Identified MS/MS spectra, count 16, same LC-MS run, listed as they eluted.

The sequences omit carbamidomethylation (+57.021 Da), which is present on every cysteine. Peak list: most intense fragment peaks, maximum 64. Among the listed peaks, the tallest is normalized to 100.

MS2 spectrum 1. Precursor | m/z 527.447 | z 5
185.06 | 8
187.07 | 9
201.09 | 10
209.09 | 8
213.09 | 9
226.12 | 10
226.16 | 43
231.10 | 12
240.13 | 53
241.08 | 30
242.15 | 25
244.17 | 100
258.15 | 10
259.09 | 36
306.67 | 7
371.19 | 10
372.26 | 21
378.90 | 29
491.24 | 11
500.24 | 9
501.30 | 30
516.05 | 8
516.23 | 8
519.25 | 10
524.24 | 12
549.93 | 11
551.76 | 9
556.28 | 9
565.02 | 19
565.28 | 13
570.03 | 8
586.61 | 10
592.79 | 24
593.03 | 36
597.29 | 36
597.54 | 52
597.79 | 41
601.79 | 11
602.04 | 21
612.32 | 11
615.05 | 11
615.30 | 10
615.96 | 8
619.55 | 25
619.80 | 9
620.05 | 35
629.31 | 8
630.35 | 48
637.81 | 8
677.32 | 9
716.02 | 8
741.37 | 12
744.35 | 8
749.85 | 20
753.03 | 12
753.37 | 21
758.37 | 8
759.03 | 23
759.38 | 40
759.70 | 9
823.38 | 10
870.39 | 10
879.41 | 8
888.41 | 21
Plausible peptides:
  [Carbamyl]-DAEENKKEDKEKEEEEEEKPK | very high
Taxon: Homo sapiens
Fragment assignments: 244.17 [y(2)], 372.26 [y(3)], 501.30 [y(4)], 630.35 [y(5)], 759.38 [y(6)], 888.41 [y(7)], 637.81 [y(10)++], 716.02 [y(17)+++], 759.03 [y(18)+++], 744.35 [b(12)++], 226.16 [y(2)-H2O], 242.15 [y(4)-H2O++], 306.67 [y(5)-H2O++], 741.37 [y(6)-H2O], 371.19 [y(6)-H2O++], 500.24 [y(8)-H2O++], 879.41 [y(14)-H2O++], 516.23 [internal-EKEE]

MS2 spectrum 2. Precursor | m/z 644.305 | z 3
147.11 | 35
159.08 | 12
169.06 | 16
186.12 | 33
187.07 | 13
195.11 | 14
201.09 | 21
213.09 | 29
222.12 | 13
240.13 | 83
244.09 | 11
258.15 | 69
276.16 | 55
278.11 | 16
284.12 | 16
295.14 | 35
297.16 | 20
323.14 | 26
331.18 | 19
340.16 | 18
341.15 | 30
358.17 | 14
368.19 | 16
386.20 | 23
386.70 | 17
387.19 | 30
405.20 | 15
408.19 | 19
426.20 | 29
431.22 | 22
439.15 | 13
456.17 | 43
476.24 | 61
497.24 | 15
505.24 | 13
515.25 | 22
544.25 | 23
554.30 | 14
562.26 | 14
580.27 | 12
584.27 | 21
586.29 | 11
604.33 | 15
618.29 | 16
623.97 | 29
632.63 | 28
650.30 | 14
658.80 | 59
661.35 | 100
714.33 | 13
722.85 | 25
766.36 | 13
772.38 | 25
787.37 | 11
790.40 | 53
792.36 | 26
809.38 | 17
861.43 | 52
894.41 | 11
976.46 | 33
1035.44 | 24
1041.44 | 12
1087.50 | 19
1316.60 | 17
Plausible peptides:
  [Carbamyl]-EGKEKPDQDAEGKAEEK | high
Taxon: Homo sapiens
Fragment assignments: 147.11 [y(1)], 276.16 [y(2)], 405.20 [y(3)], 476.24 [y(4)], 604.33 [y(5)], 661.35 [y(6)], 331.18 [y(6)++], 790.40 [y(7)], 861.43 [y(8)], 431.22 [y(8)++], 976.46 [y(9)], 1316.60 [y(12)], 658.80 [y(12)++], 722.85 [y(13)++], 787.37 [y(14)++], 358.17 [b(3)], 258.15 [y(2)-H2O], 387.19 [y(3)-H2O], 772.38 [y(7)-H2O], 386.70 [y(7)-H2O++], 1087.50 [y(10)-NH3], 544.25 [y(10)-NH3++], 650.30 [y(12)-NH3++], 714.33 [y(13)-NH3++], 340.16 [b(3)-H2O], 341.15 [b(3)-NH3], 809.38 [b(7)-H2O], 562.26 [b(10)-H2O++], 159.08 [internal-DA-CO], 186.12 [internal-GK], 187.07 [internal-DA], 201.09 [internal-AE], 213.09 [internal-PD], 244.09 [internal-DQ], 386.20 [internal-AEGK], 456.17 [internal-PDQD]

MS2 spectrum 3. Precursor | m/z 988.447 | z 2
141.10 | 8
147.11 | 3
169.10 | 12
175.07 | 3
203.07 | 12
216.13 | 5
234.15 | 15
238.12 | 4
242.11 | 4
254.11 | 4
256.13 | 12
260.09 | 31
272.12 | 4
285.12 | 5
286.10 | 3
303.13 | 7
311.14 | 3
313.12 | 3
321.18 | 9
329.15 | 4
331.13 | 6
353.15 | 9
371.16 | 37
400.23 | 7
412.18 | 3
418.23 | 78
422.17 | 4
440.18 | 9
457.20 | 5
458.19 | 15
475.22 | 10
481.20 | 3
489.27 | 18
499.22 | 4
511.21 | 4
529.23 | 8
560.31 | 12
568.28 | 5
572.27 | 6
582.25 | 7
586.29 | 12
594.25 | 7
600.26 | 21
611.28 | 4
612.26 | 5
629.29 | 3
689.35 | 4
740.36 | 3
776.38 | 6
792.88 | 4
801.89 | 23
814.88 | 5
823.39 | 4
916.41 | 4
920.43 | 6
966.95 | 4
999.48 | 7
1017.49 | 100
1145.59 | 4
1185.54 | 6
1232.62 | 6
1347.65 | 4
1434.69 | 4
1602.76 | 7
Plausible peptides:
  [Carbamyl]-SDGAPASDSKPGSSEAAPSSK | very high
Taxon: Homo sapiens
Fragment assignments: 147.11 [y(1)], 234.15 [y(2)], 321.18 [y(3)], 418.23 [y(4)], 489.27 [y(5)], 560.31 [y(6)], 689.35 [y(7)], 776.38 [y(8)], 920.43 [y(10)], 1017.49 [y(11)], 1145.59 [y(12)], 1232.62 [y(13)], 1347.65 [y(14)], 1434.69 [y(15)], 1602.76 [y(17)], 801.89 [y(17)++], 216.13 [y(2)-H2O], 999.48 [y(11)-H2O], 792.88 [y(17)-H2O++], 141.10 [internal-AP-CO], 169.10 [internal-AP], 175.07 [internal-SS], 203.07 [internal-SD], 238.12 [internal-PAS-H2O], 242.11 [internal-PGS], 254.11 [internal-EAA-H2O], 256.13 [internal-PAS], 272.12 [internal-EAA], 329.15 [internal-PGSS], 371.16 [internal-PASD], 458.19 [internal-PASDS], 529.23 [internal-PGSSEA], 586.29 [internal-PASDSK]

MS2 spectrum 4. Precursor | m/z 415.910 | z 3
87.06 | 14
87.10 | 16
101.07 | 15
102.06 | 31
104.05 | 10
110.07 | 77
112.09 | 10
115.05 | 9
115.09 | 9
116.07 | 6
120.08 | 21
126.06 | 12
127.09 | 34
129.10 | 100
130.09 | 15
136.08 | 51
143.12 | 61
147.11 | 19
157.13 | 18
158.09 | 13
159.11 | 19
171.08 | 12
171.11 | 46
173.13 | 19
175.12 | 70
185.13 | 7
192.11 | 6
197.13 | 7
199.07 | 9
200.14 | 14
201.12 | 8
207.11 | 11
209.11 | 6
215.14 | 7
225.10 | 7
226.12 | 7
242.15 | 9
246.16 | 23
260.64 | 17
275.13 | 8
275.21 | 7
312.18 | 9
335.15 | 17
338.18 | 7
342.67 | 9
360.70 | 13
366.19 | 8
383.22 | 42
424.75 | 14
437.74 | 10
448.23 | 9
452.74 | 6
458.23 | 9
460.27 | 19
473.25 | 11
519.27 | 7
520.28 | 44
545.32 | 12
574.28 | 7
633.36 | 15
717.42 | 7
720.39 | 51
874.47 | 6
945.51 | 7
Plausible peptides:
  [Carbamyl]-LGLAKSIHHAR | very high
Taxon: Homo sapiens
Fragment assignments: 175.12 [y(1)], 246.16 [y(2)], 383.22 [y(3)], 192.11 [y(3)++], 520.28 [y(4)], 260.64 [y(4)++], 633.36 [y(5)], 720.39 [y(6)], 360.70 [y(6)++], 424.75 [y(7)++], 460.27 [y(8)++], 545.32 [y(10)++], 158.09 [y(1)-NH3], 366.19 [y(3)-NH3], 129.10 [a(1)], 143.12 [internal-GL-CO], 157.13 [internal-LA-CO], 171.11 [internal-GL], 173.13 [internal-SI-CO], 185.13 [internal-LA], 200.14 [internal-AK], 201.12 [internal-SI], 209.11 [internal-HA], 242.15 [internal-GLA], 275.13 [internal-HH], 338.18 [internal-SIH], 110.07 [H immonium], 112.09 [R-NH3 immonium]

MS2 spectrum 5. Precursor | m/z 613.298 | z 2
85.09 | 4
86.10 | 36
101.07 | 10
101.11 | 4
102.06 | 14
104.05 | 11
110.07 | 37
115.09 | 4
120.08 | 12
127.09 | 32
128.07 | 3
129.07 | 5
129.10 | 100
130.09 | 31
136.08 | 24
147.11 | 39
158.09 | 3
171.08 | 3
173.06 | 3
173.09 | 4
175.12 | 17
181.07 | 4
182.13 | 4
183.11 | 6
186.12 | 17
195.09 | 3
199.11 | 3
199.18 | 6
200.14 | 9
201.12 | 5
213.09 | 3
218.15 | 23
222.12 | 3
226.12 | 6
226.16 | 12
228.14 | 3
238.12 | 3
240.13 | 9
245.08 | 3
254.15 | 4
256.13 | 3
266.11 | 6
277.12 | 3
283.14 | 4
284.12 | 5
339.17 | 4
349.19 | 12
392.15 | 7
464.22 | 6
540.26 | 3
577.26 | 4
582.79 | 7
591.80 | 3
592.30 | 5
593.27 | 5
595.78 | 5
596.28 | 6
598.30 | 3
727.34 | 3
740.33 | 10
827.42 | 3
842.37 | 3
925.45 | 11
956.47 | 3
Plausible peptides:
  [Carbamyl]-EKGKFEDMAK | very high
Fragment assignments: 147.11 [y(1)], 218.15 [y(2)], 349.19 [y(3)], 464.22 [y(4)], 593.27 [y(5)], 740.33 [y(6)], 925.45 [y(8)], 173.06 [b(1)], 129.10 [y(1)-H2O], 130.09 [y(1)-NH3], 200.14 [y(2)-H2O], 201.12 [y(2)-NH3], 283.14 [b(2)-H2O], 284.12 [b(2)-NH3], 392.15 [internal-FED], 101.11 [K immonium], 102.06 [E immonium], 104.05 [M immonium], 120.08 [F immonium]

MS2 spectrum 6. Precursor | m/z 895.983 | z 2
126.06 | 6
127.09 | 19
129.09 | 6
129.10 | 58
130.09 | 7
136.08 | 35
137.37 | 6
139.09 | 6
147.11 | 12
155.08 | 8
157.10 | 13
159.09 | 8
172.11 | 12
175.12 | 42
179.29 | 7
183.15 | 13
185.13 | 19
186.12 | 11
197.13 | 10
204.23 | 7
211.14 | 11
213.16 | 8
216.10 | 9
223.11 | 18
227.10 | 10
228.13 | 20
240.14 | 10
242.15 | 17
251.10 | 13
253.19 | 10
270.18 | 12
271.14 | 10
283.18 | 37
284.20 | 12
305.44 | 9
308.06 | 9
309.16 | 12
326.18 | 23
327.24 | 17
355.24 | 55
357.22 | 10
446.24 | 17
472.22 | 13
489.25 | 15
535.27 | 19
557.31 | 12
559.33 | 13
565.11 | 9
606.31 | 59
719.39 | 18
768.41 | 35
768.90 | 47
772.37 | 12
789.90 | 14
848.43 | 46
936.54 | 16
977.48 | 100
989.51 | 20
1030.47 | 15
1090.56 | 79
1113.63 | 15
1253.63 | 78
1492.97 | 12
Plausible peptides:
  [Carbamyl]-VLPGKYLEEIATQMR | high
Taxon: Homo sapiens
Fragment assignments: 175.12 [y(1)], 535.27 [y(4)], 606.31 [y(5)], 719.39 [y(6)], 848.43 [y(7)], 977.48 [y(8)], 489.25 [y(8)++], 1090.56 [y(9)], 1253.63 [y(10)], 768.41 [y(13)++], 127.09 [internal-PG-CO], 155.08 [internal-PG], 183.15 [internal-LP-CO], 185.13 [internal-IA], 186.12 [internal-GK], 211.14 [internal-LP], 283.18 [internal-PGK], 446.24 [internal-PGKY], 136.08 [Y immonium], 768.90 [y(13)++ isotope]

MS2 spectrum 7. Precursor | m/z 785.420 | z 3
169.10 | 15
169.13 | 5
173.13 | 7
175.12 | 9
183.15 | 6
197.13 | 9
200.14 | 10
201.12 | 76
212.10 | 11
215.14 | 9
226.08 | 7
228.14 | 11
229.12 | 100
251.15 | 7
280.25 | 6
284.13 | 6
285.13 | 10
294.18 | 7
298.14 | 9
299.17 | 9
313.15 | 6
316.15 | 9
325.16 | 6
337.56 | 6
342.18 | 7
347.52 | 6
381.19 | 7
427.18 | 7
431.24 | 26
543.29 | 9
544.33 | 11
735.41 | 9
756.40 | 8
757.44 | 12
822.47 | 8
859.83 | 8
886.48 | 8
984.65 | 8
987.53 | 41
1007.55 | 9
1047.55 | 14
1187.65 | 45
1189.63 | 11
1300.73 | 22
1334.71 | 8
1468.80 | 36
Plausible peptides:
  VELSDVQNPAISITENVLHFK selected as M+1 | high
Taxon: Homo sapiens
Fragment assignments: 294.18 [y(2)], 431.24 [y(3)], 544.33 [y(4)], 757.44 [y(6)], 886.48 [y(7)], 987.53 [y(8)], 1187.65 [y(10)], 1300.73 [y(11)], 229.12 [b(2)], 201.12 [a(2)], 169.10 [internal-PA], 197.13 [internal-IT-H2O], 200.14 [internal-VQ-CO], 212.10 [internal-NP], 215.14 [internal-IT], 228.14 [internal-VQ], 251.15 [internal-LH], 285.13 [internal-HF], 342.18 [internal-VQN]

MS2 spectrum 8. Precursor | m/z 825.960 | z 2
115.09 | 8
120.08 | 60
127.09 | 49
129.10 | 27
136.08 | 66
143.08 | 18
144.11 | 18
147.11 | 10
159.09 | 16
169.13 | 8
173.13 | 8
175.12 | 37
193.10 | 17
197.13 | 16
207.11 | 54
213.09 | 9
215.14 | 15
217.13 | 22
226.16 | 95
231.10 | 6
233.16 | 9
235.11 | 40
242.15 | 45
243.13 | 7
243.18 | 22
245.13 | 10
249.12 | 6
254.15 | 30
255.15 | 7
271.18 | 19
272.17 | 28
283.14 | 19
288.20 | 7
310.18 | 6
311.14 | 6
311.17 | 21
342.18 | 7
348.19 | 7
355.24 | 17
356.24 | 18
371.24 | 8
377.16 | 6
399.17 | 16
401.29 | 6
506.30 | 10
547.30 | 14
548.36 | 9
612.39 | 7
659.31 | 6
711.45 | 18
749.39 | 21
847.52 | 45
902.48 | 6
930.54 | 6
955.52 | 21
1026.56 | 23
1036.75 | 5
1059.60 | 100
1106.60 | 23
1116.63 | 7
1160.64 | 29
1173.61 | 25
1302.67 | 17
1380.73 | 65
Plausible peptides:
  [Carbamyl]-KVGYTPDWIFLLR | high
Fragment assignments: 175.12 [y(1)], 288.20 [y(2)], 401.29 [y(3)], 548.36 [y(4)], 847.52 [y(6)], 1059.60 [y(8)], 1160.64 [y(9)], 1380.73 [y(11)], 271.18 [b(2)], 254.15 [b(2)-NH3], 311.17 [b(3)-NH3], 144.11 [a(1)], 243.18 [a(2)], 399.17 [internal-PDW], 120.08 [F immonium], 136.08 [Y immonium], 159.09 [W immonium]

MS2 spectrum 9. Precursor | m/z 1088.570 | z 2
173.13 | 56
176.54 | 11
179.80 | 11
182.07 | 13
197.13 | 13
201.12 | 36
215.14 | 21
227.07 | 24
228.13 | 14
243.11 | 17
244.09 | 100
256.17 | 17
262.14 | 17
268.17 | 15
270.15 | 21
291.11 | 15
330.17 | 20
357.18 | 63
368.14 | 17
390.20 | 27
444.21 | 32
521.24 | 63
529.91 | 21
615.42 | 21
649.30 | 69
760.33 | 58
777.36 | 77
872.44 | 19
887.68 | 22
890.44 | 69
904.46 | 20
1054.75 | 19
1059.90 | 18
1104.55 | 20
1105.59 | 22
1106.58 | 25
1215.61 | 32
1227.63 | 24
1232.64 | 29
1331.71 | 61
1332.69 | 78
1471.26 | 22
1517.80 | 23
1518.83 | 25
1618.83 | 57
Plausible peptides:
  TVQDLTSVVQTLLQQMQDK selected as M+1 | high
Taxon: Homo sapiens
Fragment assignments: 262.14 [y(2)], 390.20 [y(3)], 521.24 [y(4)], 649.30 [y(5)], 777.36 [y(6)], 890.44 [y(7)], 1232.64 [y(10)], 1331.71 [y(11)], 1517.80 [y(13)], 1618.83 [y(14)], 201.12 [b(2)], 444.21 [b(4)], 760.33 [y(6)-NH3], 872.44 [y(7)-H2O], 1215.61 [y(10)-NH3], 173.13 [a(2)], 197.13 [internal-LT-H2O], 215.14 [internal-LT], 228.13 [internal-VQ], 244.09 [internal-QD], 330.17 [internal-DLT], 357.18 [internal-QDL]

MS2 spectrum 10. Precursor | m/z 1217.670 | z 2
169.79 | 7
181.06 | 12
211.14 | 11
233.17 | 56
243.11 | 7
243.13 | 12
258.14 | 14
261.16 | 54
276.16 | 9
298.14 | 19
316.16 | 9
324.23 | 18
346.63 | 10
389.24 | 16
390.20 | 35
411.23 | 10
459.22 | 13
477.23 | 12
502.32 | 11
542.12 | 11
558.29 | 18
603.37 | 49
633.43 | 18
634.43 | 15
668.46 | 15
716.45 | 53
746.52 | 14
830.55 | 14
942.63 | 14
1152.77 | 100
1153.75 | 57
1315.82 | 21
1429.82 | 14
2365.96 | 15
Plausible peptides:
  FLESVEGNQNYPLLLLTLLEK selected as M+1 | high
Taxon: Homo sapiens
Fragment assignments: 276.16 [y(2)], 389.24 [y(3)], 502.32 [y(4)], 603.37 [y(5)], 716.45 [y(6)], 942.63 [y(8)], 1152.77 [y(10)], 1315.82 [y(11)], 261.16 [b(2)], 390.20 [b(3)], 477.23 [b(4)], 258.14 [y(2)-H2O], 459.22 [b(4)-H2O], 558.29 [b(5)-H2O], 233.17 [a(2)], 211.14 [internal-PL], 243.11 [internal-NQ], 243.13 [internal-LE], 324.23 [internal-PLL]

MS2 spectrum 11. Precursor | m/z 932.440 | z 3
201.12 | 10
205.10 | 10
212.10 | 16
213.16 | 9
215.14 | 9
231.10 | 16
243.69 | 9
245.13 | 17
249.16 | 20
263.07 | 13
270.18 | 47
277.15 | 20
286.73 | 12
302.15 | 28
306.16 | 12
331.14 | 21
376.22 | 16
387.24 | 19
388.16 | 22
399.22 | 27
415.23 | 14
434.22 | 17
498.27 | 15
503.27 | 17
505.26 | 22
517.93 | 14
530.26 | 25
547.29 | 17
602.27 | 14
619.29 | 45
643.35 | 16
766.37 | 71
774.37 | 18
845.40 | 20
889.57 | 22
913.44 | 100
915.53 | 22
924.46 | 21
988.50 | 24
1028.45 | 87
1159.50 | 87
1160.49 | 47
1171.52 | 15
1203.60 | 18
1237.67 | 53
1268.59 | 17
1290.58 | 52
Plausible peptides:
  LYVGNIPFGITEEAMMDFFNAQMR selected as M+1 | high
Taxon: Homo sapiens
Fragment assignments: 306.16 [y(2)], 434.22 [y(3)], 505.26 [y(4)], 619.29 [y(5)], 766.37 [y(6)], 913.44 [y(7)], 1028.45 [y(8)], 1159.50 [y(9)], 277.15 [b(2)], 376.22 [b(3)], 547.29 [b(5)], 602.27 [y(5)-NH3], 415.23 [b(4)-H2O], 530.26 [b(5)-NH3], 643.35 [b(6)-NH3], 249.16 [a(2)], 205.10 [internal-FG], 215.14 [internal-IT], 231.10 [internal-TE], 245.13 [internal-PF], 302.15 [internal-PFG], 331.14 [internal-AQM]

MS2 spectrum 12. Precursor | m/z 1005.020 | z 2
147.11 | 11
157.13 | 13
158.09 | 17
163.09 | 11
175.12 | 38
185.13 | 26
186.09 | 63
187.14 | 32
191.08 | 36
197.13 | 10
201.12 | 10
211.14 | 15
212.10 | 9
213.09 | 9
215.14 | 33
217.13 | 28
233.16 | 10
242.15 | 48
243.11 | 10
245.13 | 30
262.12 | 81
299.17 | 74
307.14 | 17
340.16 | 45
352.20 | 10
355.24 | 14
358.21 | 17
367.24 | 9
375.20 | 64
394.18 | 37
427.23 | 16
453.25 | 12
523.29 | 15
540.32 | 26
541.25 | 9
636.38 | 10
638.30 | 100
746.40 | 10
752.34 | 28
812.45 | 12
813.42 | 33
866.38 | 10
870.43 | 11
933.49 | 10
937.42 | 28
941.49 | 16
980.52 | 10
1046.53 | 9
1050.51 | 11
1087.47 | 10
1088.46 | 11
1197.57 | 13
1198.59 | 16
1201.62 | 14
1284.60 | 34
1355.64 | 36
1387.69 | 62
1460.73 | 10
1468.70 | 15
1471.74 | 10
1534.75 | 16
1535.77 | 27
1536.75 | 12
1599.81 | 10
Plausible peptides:
  NAIQLLASFLANNPFSCK selected as M+1 | high
Taxon: Homo sapiens
Fragment assignments: 147.11 [y(1)], 307.14 [y(2)], 394.18 [y(3)], 541.25 [y(4)], 638.30 [y(5)], 752.34 [y(6)], 866.38 [y(7)], 937.42 [y(8)], 1050.51 [y(9)], 1197.57 [y(10)], 1284.60 [y(11)], 1355.64 [y(12)], 186.09 [b(2)], 299.17 [b(3)], 427.23 [b(4)], 540.32 [b(5)], 523.29 [b(5)-NH3], 636.38 [b(6)-NH3], 158.09 [a(2)], 355.24 [internal-IQL]

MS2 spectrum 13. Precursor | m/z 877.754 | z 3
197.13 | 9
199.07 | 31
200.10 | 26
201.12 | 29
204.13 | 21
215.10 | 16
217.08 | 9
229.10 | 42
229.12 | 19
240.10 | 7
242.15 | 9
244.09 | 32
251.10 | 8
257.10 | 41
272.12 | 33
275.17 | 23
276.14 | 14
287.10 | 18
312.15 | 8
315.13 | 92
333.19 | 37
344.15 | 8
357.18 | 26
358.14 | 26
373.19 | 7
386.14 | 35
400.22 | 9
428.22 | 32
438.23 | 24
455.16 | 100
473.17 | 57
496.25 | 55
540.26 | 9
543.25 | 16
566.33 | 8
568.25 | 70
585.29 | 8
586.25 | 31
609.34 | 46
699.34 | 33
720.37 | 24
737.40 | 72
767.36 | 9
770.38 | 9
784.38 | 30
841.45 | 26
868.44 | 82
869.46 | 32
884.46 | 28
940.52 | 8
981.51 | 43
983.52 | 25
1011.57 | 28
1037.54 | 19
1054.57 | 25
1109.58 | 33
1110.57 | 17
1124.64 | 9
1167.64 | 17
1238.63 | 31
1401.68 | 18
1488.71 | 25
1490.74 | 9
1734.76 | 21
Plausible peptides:
  [Carbamyl]-GVDLDQLLDMSYEQLMQLYSAR | very high
Taxon: Homo sapiens
Fragment assignments: 333.19 [y(3)], 496.25 [y(4)], 609.34 [y(5)], 737.40 [y(6)], 868.44 [y(7)], 981.51 [y(8)], 1109.58 [y(9)], 1238.63 [y(10)], 1401.68 [y(11)], 1488.71 [y(12)], 200.10 [b(2)], 315.13 [b(3)], 428.22 [b(4)], 543.25 [b(5)], 784.38 [b(7)], 720.37 [y(6)-NH3], 767.36 [b(7)-NH3], 400.22 [a(4)], 344.15 [internal-DLD], 357.18 [internal-LDQ], 373.19 [internal-QLM]

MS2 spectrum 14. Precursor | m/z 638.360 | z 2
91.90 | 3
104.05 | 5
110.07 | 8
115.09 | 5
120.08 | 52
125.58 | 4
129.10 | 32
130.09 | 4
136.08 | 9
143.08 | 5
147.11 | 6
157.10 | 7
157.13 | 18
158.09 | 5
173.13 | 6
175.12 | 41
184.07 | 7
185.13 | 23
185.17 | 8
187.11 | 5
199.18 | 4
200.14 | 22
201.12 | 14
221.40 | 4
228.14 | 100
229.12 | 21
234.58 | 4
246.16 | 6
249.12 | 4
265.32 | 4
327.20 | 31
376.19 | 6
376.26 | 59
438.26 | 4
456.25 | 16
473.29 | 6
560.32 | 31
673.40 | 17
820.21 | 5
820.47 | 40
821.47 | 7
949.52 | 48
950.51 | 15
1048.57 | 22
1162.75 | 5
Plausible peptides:
  [Carbamyl]-AIVEFLSNLAR | high
Taxon: Homo sapiens
Fragment assignments: 175.12 [y(1)], 246.16 [y(2)], 473.29 [y(4)], 560.32 [y(5)], 673.40 [y(6)], 820.47 [y(7)], 949.52 [y(8)], 1048.57 [y(9)], 228.14 [b(2)], 327.20 [b(3)], 456.25 [b(4)], 158.09 [y(1)-NH3], 200.14 [a(2)], 157.13 [internal-LA-CO], 173.13 [internal-LS-CO], 185.13 [internal-LA], 201.12 [internal-LS], 229.12 [internal-VE], 376.19 [internal-VEF], 120.08 [F immonium]

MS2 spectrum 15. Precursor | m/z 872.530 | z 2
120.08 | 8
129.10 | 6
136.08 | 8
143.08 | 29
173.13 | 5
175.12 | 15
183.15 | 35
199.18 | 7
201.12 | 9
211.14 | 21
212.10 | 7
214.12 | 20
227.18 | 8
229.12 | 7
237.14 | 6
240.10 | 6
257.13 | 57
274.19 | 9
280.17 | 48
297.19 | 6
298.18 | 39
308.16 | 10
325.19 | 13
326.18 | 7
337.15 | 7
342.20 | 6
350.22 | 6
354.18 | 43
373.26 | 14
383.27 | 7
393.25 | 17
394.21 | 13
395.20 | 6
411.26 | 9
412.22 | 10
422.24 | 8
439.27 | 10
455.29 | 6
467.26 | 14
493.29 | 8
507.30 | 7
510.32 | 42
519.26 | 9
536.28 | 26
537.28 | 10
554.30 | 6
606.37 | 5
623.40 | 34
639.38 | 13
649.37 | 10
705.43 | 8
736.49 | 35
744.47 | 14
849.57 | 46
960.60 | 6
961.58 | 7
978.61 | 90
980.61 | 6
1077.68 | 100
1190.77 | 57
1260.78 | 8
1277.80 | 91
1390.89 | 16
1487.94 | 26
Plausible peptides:
  [Carbamyl]-VNPLSLVEIILHVVR | very high
Taxon: Homo sapiens
Fragment assignments: 175.12 [y(1)], 274.19 [y(2)], 373.26 [y(3)], 510.32 [y(4)], 623.40 [y(5)], 736.49 [y(6)], 849.57 [y(7)], 978.61 [y(8)], 1077.68 [y(9)], 1190.77 [y(10)], 1277.80 [y(11)], 1390.89 [y(12)], 1487.94 [y(13)], 744.47 [y(13)++], 143.08 [b(1)], 257.13 [b(2)], 354.18 [b(3)], 467.26 [b(4)], 554.30 [b(5)], 493.29 [y(4)-NH3], 606.37 [y(5)-NH3], 960.60 [y(8)-H2O], 961.58 [y(8)-NH3], 1260.78 [y(11)-NH3], 240.10 [b(2)-NH3], 337.15 [b(3)-NH3], 536.28 [b(5)-H2O], 649.37 [b(6)-H2O], 326.18 [a(3)], 439.27 [a(4)], 173.13 [internal-LS-CO], 183.15 [internal-PL-CO], 199.18 [internal-II-CO], 201.12 [internal-LS], 211.14 [internal-PL], 212.10 [internal-NP], 227.18 [internal-II], 229.12 [internal-VE], 237.14 [internal-HV], 280.17 [internal-PLS-H2O], 298.18 [internal-PLS], 325.19 [internal-NPL], 342.20 [internal-LVE], 350.22 [internal-LHV], 411.26 [internal-PLSL], 412.22 [internal-NPLS], 455.29 [internal-LVEI], 639.38 [internal-PLSLVE]

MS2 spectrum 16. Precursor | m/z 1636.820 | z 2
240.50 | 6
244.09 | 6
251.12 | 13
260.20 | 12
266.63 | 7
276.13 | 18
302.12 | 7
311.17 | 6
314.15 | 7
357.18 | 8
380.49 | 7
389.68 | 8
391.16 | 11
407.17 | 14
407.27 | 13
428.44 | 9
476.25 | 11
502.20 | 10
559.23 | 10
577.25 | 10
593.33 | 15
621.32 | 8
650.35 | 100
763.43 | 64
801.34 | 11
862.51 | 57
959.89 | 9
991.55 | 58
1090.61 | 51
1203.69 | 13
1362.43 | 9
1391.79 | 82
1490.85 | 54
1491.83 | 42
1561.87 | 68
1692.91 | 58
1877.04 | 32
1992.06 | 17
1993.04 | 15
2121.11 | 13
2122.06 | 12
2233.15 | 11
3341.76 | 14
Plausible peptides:
  MFQSTAGSGGVQEDALMAVSTLVEVLGGEFLK selected as M+1 | high
Taxon: Homo sapiens
Fragment assignments: 260.20 [y(2)], 407.27 [y(3)], 593.33 [y(5)], 650.35 [y(6)], 763.43 [y(7)], 862.51 [y(8)], 991.55 [y(9)], 1090.61 [y(10)], 1203.69 [y(11)], 1391.79 [y(13)], 1490.85 [y(14)], 1561.87 [y(15)], 1692.91 [y(16)], 1877.04 [y(18)], 1992.06 [y(19)], 2121.11 [y(20)], 407.17 [b(3)], 577.25 [b(5)-H2O], 251.12 [a(2)], 244.09 [internal-GGE], 276.13 [internal-FQ], 357.18 [internal-VQE], 391.16 [internal-GGEF]

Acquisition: The sample material stems from Homo sapiens. The study proposes a Null-Test strategy based on random matching to check whether peptide identification algorithms in shotgun proteomics tend to make mistakes or over-fit, validating target-decoy FDR estimation. A single human shotgun proteomics run is provided as test data. Experimental condition: method: shotgun proteomics, Q Exactive. enzyme=trypsin. Tandem mass spectra were obtained by HCD.